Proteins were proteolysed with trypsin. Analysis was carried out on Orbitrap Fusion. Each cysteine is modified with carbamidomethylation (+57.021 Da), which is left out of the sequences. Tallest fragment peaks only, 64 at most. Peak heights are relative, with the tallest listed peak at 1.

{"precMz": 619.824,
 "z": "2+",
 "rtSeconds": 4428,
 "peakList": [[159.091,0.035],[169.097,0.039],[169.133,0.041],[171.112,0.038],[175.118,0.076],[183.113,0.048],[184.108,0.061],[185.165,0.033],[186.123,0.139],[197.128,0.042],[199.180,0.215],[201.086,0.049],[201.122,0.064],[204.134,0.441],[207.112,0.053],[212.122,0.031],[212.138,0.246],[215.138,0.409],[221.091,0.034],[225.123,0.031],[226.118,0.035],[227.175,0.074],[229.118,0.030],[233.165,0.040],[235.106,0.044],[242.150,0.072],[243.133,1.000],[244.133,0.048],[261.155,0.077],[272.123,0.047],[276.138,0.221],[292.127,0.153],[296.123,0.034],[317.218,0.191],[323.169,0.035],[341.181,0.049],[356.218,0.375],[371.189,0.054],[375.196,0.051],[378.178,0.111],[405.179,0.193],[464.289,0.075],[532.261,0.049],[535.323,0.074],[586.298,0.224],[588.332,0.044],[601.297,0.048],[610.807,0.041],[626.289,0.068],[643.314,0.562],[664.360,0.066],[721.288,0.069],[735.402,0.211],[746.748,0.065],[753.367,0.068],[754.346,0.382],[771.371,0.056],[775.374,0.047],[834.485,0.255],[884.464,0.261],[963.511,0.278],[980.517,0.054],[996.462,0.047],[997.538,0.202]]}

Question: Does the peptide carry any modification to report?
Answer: Yes, this peptide has oxidation on M1.

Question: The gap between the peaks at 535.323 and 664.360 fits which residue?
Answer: The step is 129.037; glutamate (E) has residue mass 129.043 and matches it.

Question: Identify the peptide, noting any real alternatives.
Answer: M(+15.99)KEVAEAFLGK (high)

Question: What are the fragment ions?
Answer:
  204.13 y2
  963.51 y9
  212.14 b2-CH4SO
  276.14 b2
  735.40 y7
  405.18 b3
  317.22 y3
  186.12 y2-H2O
  464.29 y4
  535.32 y5
  664.36 y6
  371.19 internal-VAEA
  341.18 b3-CH4SO
  272.12 internal-AEA
  775.37 b7
Further peaks fit a co-eluting peptide: IELLQGPNNNK [z=2] - b2 243.13, y2 261.16, b3 356.22, y3 375.20, y6 643.31, y7 771.37, y9 997.54